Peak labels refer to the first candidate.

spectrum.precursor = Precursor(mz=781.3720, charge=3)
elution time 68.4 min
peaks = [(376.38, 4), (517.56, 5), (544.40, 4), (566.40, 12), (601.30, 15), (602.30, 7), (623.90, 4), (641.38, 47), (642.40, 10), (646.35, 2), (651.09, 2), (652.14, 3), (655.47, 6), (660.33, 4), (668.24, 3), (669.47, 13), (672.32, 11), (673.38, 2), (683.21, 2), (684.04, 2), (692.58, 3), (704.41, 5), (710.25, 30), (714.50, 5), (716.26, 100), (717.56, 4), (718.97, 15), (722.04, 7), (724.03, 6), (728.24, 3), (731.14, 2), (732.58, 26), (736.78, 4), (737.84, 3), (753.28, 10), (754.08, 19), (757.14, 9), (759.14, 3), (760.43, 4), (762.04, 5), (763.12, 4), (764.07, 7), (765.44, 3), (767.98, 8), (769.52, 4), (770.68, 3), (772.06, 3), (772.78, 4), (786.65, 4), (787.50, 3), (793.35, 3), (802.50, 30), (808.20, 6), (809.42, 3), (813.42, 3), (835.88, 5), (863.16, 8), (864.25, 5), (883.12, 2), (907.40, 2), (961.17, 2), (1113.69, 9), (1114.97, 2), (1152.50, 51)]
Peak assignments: 376.38 -> y1, 544.40 -> y3, 641.38 -> y4, 907.40 -> y6, 566.40 -> y8^2, 623.90 -> y9^2, 724.03 -> y11^2, 835.88 -> y13^2, 672.32 -> b4, 767.98 -> b12^2, 710.25 -> y5-H3PO4, 601.30 -> b10-H3PO4^2, 669.47 -> b11-H3PO4^2, 802.50 -> b13-H3PO4^2, 642.40 -> y4 13C, 673.38 -> b4 13C
Candidate: [TMT6plex]-VEVDGS[Phospho]LSDSHVS[Phospho]PPAK[TMT6plex]
How sure: 60%
Could also be: [TMT6plex]-VEVDGSLS[Phospho]DSHVS[Phospho]PPAK[TMT6plex], 30%; [TMT6plex]-VEVDGSLSDS[Phospho]HVS[Phospho]PPAK[TMT6plex], 5%
Source protein: ATPase family AAA domain-containing protein 2B (ATAD2B, Q9ULI0)

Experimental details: Taxon: Homo sapiens. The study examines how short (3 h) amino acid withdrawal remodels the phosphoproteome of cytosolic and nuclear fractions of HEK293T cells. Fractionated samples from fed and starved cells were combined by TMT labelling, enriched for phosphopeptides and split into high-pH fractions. Experimental condition: strain: HEK293T; material: cells; extract: phosphopeptide enrichment (Fe-NTA); fraction: 3. Proteolysis: trypsin. How were the spectra acquired? On Orbitrap Fusion Lumos, using CID. Fragments were measured at unit resolution, so match them within 0.5 m/z.